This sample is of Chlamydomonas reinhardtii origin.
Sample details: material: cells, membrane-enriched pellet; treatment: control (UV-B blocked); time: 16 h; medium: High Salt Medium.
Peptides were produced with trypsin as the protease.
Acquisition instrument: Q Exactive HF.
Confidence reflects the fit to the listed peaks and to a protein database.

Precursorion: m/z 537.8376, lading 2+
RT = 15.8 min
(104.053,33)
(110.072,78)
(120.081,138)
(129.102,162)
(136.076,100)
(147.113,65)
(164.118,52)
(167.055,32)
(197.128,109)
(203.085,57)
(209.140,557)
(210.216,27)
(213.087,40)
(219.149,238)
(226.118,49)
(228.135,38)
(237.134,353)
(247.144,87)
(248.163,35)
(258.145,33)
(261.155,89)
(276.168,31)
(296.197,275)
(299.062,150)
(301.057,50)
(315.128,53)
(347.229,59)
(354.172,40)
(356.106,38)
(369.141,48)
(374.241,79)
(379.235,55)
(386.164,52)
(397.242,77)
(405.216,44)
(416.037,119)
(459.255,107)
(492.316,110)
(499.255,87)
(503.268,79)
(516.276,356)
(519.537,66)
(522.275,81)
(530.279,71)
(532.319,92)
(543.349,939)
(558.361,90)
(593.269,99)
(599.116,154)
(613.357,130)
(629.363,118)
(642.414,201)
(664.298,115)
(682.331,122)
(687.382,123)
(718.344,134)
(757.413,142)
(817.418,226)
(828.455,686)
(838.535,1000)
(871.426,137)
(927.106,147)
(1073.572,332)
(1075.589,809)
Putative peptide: HVPVVPVVTK (confidence 99%)
Modifications: none
Chemical formula: C51H87N13O12
Precursor error: +0.9 ppm
Share of listed intensity explained: 39%
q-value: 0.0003
Species: Chlamydomonas reinhardtii
Precursor neutral mass: 1073.661 Da
Residues the ladder does not order: H1-V2, P3-V4, P6-V7
Peak annotations:
ion	m/z
immonium H	110.072
y1-H2O	129.102
y1	147.113
a2	209.140
b2	237.134
y2	248.163
int VPV	296.197
y3	347.229
int PVVT	397.242
int PVVPV	492.316
b5	532.319
y5	543.349
y6	642.414
y8	838.535